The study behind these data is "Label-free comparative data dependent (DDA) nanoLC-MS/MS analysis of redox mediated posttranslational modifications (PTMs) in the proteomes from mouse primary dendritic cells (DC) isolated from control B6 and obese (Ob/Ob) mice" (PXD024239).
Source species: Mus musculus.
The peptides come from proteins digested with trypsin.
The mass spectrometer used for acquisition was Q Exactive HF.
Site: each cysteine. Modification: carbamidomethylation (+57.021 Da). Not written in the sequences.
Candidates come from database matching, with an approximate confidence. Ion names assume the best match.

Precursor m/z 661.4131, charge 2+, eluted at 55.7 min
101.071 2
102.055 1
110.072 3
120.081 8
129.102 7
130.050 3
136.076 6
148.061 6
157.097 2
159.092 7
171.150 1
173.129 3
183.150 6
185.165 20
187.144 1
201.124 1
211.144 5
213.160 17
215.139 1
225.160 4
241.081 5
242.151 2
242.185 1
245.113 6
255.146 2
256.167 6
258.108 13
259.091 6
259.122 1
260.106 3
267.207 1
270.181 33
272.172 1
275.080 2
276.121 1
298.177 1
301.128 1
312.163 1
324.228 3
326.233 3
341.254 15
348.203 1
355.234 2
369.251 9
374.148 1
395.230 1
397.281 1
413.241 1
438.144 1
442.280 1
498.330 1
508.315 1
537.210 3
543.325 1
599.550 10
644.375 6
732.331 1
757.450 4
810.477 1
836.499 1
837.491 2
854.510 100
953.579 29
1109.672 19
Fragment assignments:
* 272.172 = y2
* 442.280 = y4
* 543.325 = y5
* 644.375 = y6
* 757.450 = y7
* 854.510 = y8
* 953.579 = y9
* 1109.672 = y11
* 213.160 = b2
* 270.181 = b3
* 369.251 = b4
* 255.146 = y2-NH3
* 836.499 = y8-H2O
* 837.491 = y8-NH3
* 185.165 = a2
* 242.185 = a3
* 341.254 = a4
* 129.102 = int. GV-CO
* 157.097 = int. GV
* 183.150 = int. PI-CO
* 187.144 = int. IT-CO
* 211.144 = int. PI
* 215.139 = int. IT
* 256.167 = int. GVV
* 413.241 = int. PITT
Rank 1: VLGVVPITTLGPR - 0.99
Calculated monoisotopic mass: 1320.8129 Da
Precursor mass error: -1.0 ppm
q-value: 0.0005
Measured neutral mass: 1320.812 Da
Peptide ends: one end was not made by the enzyme
Residues the ladder does not order: V1-L2, L10-G11, P12-R13